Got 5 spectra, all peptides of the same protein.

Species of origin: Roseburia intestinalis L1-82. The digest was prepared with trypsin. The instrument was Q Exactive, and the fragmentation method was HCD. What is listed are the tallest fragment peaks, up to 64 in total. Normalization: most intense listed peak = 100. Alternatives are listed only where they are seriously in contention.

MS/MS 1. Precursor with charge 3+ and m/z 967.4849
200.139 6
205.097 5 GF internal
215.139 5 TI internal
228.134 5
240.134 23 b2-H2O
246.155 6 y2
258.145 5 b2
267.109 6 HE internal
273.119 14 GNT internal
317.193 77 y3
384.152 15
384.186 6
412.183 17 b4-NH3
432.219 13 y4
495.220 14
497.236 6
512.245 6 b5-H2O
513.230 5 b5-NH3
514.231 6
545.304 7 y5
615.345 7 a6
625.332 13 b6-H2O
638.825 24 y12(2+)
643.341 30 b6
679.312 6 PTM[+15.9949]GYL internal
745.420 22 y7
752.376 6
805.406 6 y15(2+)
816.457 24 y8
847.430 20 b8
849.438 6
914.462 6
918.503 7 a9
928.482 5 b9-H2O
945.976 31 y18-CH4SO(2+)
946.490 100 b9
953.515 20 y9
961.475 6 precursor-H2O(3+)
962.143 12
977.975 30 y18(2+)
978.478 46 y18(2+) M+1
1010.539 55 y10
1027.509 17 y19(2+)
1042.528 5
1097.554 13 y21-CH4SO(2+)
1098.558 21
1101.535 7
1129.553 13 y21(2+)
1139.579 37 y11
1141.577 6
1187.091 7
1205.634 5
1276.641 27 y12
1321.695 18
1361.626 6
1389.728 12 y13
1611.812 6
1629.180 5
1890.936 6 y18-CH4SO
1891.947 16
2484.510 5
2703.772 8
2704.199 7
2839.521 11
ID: KEGNTIGFVPTM[+15.9949]GYLHEGHASLIDAAR
Probability correct: 0.99

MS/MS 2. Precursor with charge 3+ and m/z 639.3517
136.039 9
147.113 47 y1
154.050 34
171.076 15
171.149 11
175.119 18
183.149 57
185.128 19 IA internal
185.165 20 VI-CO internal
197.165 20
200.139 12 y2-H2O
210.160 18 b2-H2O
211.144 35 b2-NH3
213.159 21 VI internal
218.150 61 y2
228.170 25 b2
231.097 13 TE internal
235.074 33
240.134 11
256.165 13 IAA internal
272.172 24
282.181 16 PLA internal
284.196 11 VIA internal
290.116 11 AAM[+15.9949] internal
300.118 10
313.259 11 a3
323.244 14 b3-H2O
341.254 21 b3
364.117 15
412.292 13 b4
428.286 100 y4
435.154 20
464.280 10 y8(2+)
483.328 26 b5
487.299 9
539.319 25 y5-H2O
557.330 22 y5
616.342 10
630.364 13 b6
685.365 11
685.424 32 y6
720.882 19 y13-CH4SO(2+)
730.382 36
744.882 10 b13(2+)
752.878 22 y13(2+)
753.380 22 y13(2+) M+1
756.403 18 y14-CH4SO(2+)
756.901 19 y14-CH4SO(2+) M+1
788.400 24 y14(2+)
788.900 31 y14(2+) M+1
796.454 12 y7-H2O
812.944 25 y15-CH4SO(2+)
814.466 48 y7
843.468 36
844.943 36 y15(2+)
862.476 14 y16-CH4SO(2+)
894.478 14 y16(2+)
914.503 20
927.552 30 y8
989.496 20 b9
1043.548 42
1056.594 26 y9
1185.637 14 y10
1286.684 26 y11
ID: KVIAAM[+15.9949]TEEIEKEPLAK
Probability correct: 0.99

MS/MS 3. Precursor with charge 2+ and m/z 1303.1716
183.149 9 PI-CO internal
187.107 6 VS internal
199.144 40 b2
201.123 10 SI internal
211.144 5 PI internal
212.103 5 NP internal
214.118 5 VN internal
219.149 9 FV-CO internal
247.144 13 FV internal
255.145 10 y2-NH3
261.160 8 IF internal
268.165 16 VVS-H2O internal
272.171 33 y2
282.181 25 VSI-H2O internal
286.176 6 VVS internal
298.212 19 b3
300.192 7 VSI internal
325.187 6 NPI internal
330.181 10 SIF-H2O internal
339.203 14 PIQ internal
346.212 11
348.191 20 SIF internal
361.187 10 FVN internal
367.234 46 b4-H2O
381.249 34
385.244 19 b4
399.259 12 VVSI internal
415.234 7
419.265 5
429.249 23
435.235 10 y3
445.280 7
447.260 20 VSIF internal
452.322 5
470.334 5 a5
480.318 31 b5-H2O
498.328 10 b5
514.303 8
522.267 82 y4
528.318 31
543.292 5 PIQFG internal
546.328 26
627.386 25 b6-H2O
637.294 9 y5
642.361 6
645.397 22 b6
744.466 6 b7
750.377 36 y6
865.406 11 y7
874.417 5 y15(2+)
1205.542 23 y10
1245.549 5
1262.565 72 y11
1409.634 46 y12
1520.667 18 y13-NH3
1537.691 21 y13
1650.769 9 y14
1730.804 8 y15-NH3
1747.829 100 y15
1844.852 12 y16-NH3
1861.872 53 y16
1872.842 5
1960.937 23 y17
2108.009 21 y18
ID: VVVSIFVNPIQFGPNEDLDSYPR
Probability correct: 0.99

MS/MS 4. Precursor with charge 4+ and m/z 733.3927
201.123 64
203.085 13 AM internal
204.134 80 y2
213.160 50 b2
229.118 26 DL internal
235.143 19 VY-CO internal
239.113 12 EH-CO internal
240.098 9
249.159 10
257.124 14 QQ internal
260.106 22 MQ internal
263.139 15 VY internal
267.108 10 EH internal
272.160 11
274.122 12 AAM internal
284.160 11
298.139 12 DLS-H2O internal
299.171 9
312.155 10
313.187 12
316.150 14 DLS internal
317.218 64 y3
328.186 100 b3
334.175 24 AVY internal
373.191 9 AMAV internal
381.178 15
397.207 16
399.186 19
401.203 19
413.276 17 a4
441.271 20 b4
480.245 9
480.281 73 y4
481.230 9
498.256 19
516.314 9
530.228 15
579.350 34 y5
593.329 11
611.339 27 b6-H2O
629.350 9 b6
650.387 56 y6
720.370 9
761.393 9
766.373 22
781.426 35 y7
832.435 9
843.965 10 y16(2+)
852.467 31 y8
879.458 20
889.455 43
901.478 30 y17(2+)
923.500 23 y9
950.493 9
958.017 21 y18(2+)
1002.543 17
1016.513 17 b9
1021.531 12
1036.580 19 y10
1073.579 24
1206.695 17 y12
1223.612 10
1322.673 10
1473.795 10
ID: IVDLSTMQQIDTIEHGILAAMAVYIGK
Probability correct: 0.99
Likely co-fragmented peptide: SLAEIAMSYGYVYVAQIALGANMAQAVK/4 at m/z 733.88, with b2 201.123, b3 272.160, b4 401.203, y5 516.314, y7 761.393, y8 832.435, y9 889.455, y10 1002.543, y11 1073.579

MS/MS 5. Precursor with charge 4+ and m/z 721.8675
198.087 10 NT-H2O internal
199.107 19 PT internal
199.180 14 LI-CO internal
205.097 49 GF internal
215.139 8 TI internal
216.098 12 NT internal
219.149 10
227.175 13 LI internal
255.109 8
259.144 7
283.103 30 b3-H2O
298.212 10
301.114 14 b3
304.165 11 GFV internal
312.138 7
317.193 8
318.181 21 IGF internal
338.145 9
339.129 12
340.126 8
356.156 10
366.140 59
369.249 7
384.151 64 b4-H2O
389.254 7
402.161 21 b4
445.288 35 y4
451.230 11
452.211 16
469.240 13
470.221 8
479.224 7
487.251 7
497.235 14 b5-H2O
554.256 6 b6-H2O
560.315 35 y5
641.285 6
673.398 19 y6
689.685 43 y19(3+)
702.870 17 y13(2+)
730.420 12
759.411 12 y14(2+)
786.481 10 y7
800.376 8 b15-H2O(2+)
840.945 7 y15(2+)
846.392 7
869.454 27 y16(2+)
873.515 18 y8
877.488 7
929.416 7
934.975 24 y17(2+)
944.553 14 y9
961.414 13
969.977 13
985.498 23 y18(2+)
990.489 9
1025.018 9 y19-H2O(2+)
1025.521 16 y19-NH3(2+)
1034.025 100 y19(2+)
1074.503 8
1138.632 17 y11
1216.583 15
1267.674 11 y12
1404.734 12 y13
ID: EGNTIGFVPTMGYLHEGHASLIDAARK
Probability correct: 0.99

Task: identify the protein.
Pantothenate synthetase (panC, C7GCJ0).

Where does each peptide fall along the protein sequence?
KEGNTIGFVPTMGYLHEGHASLIDAAR (19-45), EGNTIGFVPTMGYLHEGHASLIDAARK (20-46), VVVSIFVNPIQFGPNEDLDSYPR (51-73), KVIAAMTEEIEKEPLAK (222-238), IVDLSTMQQIDTIEHGILAAMAVYIGK (244-270).

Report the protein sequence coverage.
95 of 281 amino acid residues (34%).